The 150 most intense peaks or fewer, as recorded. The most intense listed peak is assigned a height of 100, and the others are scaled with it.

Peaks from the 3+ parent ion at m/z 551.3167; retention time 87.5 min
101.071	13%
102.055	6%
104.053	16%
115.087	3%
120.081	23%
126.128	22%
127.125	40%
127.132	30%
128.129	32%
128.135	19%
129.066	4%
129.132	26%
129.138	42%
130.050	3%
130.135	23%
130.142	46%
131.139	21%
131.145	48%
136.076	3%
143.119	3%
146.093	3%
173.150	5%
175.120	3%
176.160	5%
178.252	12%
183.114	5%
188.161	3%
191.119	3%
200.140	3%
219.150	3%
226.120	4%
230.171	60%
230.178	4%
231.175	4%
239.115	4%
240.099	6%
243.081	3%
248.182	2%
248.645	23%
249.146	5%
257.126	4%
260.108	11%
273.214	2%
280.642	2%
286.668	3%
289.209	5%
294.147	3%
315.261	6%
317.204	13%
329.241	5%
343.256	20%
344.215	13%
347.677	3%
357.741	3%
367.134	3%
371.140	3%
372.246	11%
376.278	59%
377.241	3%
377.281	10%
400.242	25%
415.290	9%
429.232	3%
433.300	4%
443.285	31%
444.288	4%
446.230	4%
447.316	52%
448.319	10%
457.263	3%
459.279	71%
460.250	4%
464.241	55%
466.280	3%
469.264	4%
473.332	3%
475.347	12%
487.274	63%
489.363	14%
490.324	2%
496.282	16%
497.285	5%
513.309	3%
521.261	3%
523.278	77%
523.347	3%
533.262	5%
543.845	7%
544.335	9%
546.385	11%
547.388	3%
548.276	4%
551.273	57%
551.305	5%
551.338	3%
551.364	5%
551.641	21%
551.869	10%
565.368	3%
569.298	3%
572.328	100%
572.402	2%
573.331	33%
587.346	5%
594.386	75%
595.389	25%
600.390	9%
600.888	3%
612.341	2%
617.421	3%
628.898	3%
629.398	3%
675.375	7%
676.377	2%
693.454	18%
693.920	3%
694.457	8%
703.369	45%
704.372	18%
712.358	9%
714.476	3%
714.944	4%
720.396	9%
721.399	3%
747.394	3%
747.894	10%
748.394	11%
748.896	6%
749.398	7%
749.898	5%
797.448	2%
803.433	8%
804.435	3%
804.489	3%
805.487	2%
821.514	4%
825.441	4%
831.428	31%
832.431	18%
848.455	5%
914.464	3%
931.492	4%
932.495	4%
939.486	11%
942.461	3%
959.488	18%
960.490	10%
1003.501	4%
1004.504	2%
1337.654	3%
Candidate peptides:
* [TMT6plex]-NVEMQQVFAK[TMT6plex] 0.99
Modified residues: a TMT 6/10/11-plex tag on the N-terminus and a TMT 6/10/11-plex tag on K10
Elemental formula: C68[13C]8H124N16[15N]2O20S
Matched intensity: 56%
Bond coverage: 9 of 9
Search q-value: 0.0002
Species: Desulfitobacterium hafniense
Neutral mass: 1650.928 Da
Ion assignments:
- 101.071: imm(Q)
- 102.055: imm(E)
- 104.053: imm(M)
- 120.081: imm(F)
- 126.128: tag reporter
- 127.125: tag reporter
- 127.132: tag reporter
- 128.129: tag reporter
- 128.135: tag reporter
- 129.132: tag reporter
- 129.138: tag reporter
- 130.135: tag reporter
- 130.142: tag reporter
- 131.139: tag reporter
- 131.145: tag reporter
- 230.171: tag ion
- 231.175: tag ion iso1
- 344.215: b1
- 376.278: y1
- 377.281: y1 iso1
- 415.290: a2
- 443.285: b2
- 444.288: b2 iso1
- 447.316: y2
- 448.319: y2 iso1
- 544.335: a3
- 572.328: b3
- 573.331: b3 iso1
- 594.386: y3
- 595.389: y3 iso1
- 675.375: a4
- 676.377: a4 iso1
- 693.454: y4
- 694.457: y4 iso1
- 703.369: b4
- 704.372: b4 iso1
- 803.433: a5
- 804.435: a5 iso1
- 804.489: y5-NH3
- 805.487: y5-NH3 iso1
- 821.514: y5
- 831.428: b5
- 832.431: b5 iso1
- 931.492: a6
- 932.495: a6 iso1
- 942.461: b6-NH3
- 959.488: b6
- 960.490: b6 iso1

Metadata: The sample derives from Desulfitobacterium hafniense DCB-2. Recorded for this sample: strain: DCB-2; material: cells; extract: OFF-Gel peptide fraction; fraction: 07. Digestion was done with trypsin. Instrument: Orbitrap Fusion Lumos (fragmentation by HCD).